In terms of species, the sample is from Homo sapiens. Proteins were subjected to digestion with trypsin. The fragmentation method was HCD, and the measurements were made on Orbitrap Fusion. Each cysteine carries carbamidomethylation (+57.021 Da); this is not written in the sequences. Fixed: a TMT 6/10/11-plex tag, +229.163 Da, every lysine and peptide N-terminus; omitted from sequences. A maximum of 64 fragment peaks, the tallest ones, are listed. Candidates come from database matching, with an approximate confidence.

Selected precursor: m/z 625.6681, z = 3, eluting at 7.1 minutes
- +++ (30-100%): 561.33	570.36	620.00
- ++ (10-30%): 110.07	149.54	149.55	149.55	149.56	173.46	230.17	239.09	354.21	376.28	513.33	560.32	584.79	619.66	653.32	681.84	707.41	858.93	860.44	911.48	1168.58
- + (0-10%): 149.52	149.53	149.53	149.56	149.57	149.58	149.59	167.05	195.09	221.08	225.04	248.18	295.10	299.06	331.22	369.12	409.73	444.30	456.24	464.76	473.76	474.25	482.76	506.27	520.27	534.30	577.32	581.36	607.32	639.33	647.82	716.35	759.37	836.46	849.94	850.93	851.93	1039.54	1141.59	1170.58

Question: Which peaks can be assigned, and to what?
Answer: 376.28 (y1); 513.33 (y2); 570.36 (y3); 707.41 (y4); 354.21 (y4^2+); 836.46 (y5); 482.76 (y6^2+); 647.82 (y9^2+); 716.35 (y10^2+); 331.22 (b1); 444.30 (b2); 581.36 (b3); 911.48 (b6); 456.24 (b6^2+); 1039.54 (b7); 520.27 (b7^2+); 1168.58 (b8); 584.79 (b8^2+); 653.32 (b9^2+); 681.84 (b10^2+); 409.73 (y5-H2O^2+); 473.76 (y6-H2O^2+); 474.25 (y6-NH3^2+); 619.66 (precursor-H2O^3+); 620.00 (precursor-NH3^3+); 195.09 (HG internal); 110.07 (imm H); 230.17 (whole tag)

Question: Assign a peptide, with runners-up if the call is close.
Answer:
  TIHSQDQEHGHK (near certain, 99%)